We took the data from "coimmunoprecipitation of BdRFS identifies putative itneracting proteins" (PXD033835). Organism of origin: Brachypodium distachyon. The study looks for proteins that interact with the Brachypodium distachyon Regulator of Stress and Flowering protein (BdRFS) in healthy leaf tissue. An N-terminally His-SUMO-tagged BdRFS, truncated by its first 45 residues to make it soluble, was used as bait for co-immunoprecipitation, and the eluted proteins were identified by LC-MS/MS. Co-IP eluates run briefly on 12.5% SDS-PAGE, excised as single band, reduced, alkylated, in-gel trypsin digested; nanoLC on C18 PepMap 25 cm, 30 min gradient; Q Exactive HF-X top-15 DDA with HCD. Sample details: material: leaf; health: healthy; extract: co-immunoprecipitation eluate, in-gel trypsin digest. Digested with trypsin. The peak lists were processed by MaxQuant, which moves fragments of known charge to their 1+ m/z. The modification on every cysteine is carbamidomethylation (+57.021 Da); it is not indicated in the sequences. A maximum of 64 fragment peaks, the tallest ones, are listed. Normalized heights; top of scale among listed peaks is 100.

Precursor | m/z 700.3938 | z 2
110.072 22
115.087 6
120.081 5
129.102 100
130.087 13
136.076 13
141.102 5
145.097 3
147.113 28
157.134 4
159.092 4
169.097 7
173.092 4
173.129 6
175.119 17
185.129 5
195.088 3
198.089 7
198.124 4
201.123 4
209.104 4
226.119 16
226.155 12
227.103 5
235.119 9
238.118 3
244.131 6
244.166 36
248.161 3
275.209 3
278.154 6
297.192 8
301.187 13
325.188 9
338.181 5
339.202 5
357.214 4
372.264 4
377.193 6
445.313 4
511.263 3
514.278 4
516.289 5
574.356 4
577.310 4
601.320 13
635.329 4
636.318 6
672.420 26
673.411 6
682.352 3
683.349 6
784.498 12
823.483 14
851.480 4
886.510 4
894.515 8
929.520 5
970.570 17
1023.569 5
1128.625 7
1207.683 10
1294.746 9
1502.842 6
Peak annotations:
* 147.113 = y1 +K
* 278.154 = y2 +M
* 514.278 = y4 +HV
* 823.483 = y7 +PVI
* 894.515 = y8 +A
* 516.289 = y9 2+ +H
* 1128.625 = y10 +P
* 185.129 = b2 +AL
* 577.310 = b6
* 886.510 = b9 +PVI
* 1023.569 = b10 +H
* 129.102 = y1-H2O
* 130.087 = y1-NH3
* 157.134 = a2
* 244.166 = a3
* 110.072 = Imm-H
Call: ALSPHAPVIHVMK (90%)
PTMs: none
Formula: C64H106N18O15S
Precursor error: -5.4 ppm
Bonds covered: 9 of 12
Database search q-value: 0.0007
Protein's organism: Brachypodium distachyon
Order not fixed by the main ion series: A1-L2, P7-I9